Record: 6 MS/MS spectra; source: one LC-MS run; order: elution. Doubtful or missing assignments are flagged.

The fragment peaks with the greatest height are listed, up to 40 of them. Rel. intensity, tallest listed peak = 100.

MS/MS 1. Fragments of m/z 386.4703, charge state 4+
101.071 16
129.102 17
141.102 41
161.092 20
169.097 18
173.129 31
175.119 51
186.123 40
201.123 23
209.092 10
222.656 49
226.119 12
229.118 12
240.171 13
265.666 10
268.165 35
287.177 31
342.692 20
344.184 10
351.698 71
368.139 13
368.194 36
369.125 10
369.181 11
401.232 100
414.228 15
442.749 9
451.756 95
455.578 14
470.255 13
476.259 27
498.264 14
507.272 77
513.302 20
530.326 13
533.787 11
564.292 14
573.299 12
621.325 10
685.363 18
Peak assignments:
- 101.071: immonium Q
- 173.129: internal-TV-CO
- 175.119: y(1)+
- 201.123: internal-TV
- 222.656: y(3)++
- 229.118: internal-ID
- 268.165: b(2)-NH3+
- 287.177: y(4)++
- 342.692: y(5)-H2O++
- 351.698: y(5)++
- 401.232: y(6)++
- 442.749: y(7)-H2O++
- 451.756: y(7)++
- 507.272: y(8)-NH3++
- 513.302: b(4)+
- 564.292: y(9)-H2O++
- 573.299: y(9)++
- 621.325: y(10)-NH3++
- 685.363: y(5)-NH3+
Hits: {"VK[+57.0215]IDQTVEELRR": "40%", "[+57.0215]-VKIDQTVEELRR": "35%"}
These differ only in where the modification sits.

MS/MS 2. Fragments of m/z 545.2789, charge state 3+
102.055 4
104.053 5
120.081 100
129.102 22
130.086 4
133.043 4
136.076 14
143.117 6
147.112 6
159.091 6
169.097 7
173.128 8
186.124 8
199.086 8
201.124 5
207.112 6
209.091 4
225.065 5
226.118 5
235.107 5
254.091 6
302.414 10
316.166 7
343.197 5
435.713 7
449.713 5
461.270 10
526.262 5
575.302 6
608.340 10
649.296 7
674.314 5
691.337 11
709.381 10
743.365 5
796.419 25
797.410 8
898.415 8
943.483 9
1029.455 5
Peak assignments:
- 102.055: immonium E
- 120.081: immonium F
- 129.102: y(1)-H2O+
- 130.086: y(1)-NH3+
- 147.112: y(1)+
- 207.112: internal-SF-CO
- 226.118: b(2)-H2O+
- 235.107: internal-SF
- 343.197: b(3)+
- 461.270: y(3)+
- 526.262: b(5)-H2O+
- 608.340: y(4)+
- 674.314: b(6)-NH3+
- 691.337: b(6)+
- 709.381: y(5)+
- 796.419: y(6)+
- 943.483: y(7)+
Hits: {"DKVNSFFSTFK[+57.0215]EK": "65%", "DKVNSFFSTFKE[+57.0215]K": "10%"}
These differ only in where the modification sits.

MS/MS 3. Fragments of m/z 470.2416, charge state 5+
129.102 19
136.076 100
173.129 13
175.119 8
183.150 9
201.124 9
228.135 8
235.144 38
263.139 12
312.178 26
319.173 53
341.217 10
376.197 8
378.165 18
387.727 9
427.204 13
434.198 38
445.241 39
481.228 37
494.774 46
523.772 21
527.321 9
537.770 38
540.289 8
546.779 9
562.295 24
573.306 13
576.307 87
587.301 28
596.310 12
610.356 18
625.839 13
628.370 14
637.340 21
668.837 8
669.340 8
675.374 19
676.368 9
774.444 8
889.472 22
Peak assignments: no assignments
Hits: unknown

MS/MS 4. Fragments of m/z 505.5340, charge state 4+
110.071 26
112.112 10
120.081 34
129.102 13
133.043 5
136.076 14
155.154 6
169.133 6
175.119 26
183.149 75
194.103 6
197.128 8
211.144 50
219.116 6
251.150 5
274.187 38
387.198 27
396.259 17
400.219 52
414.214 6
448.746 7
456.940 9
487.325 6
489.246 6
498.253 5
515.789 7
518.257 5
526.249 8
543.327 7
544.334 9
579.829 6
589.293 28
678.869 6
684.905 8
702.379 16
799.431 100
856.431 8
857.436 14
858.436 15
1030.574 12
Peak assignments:
- 120.081: immonium F
- 175.119: y(1)+
- 219.116: a(2)+
- 400.219: y(3)-NH3+
- 456.940: y(11)+++
- 515.789: y(8)++
- 684.905: y(11)++
- 1030.574: y(8)+
Hits: {"M[+15.9949]VSGFIPLKPTVK[+57.0215]MLER": "25%", "M[+15.9949]VSGFIPLKPTVKM[+57.0215]LER": "10%"}
These differ only in where the modification sits.

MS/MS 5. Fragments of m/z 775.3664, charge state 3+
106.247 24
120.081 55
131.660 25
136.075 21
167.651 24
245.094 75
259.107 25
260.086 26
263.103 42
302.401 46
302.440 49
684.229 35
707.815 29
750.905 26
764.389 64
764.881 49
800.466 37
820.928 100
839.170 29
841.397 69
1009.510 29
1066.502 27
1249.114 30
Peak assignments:
- 684.229: y(6)+
- 764.389: b(15)++
- 820.928: b(16)++
- 841.397: b(8)+
- 1066.502: b(10)+
Hits: {"DHSHGPPLPQGPPPLLPM[+15.9949]SC[+57.0215]SS": "55%"}

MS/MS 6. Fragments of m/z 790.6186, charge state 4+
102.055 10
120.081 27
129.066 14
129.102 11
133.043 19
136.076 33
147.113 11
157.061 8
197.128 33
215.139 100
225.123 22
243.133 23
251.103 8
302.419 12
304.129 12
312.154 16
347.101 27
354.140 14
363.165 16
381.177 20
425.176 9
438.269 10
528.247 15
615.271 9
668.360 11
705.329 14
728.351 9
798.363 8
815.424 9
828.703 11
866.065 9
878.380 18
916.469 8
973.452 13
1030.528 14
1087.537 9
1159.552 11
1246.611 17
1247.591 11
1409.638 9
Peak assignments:
- 102.055: a(1)+
- 120.081: immonium F
- 129.102: y(1)-H2O+
- 133.043: immonium C(cam)
- 136.076: immonium Y
- 147.113: y(1)+
- 215.139: a(2)+
- 225.123: b(2)-H2O+
- 243.133: b(2)+
- 251.103: internal-YS
- 312.154: b(3)-H2O+
- 347.101: internal-C[+57.0215]AD
- 363.165: internal-NTF
- 438.269: y(3)+
- 668.360: y(5)+
- 705.329: y(11)++
- 798.363: y(13)++
- 815.424: y(6)+
- 866.065: y(21)+++
- 878.380: y(14)++
- 916.469: y(7)+
- 1030.528: y(8)+
- 1159.552: y(9)+
- 1246.611: y(10)+
- 1409.638: y(11)+
Hits: {"ELSSFIDK[+57.0215]GQELC[+57.0215]ADYSENTFTEYKK": "40%", "ELSSFIDKGQE[+57.0215]LC[+57.0215]ADYSENTFTEYKK": "25%"}
These differ only in where the modification sits.

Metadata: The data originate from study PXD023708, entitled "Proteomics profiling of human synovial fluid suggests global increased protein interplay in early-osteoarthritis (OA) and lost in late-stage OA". Species of origin: Homo sapiens. The study profiles the synovial fluid proteome of patients with late-stage knee osteoarthritis (arthroplasty), early knee osteoarthritis (arthroscopy for degenerative meniscal tear) and deceased controls without knee osteoarthritis. It examines differential expression and protein co-expression across the groups. Samples were measured mainly by data-independent acquisition, with some data-dependent runs. Sample conditions: material: synovial fluid; clinical group: knee osteoarthritis. Protease for the digest: trypsin. The instrument in this experiment was Q Exactive HF-X; ions were fragmented by HCD.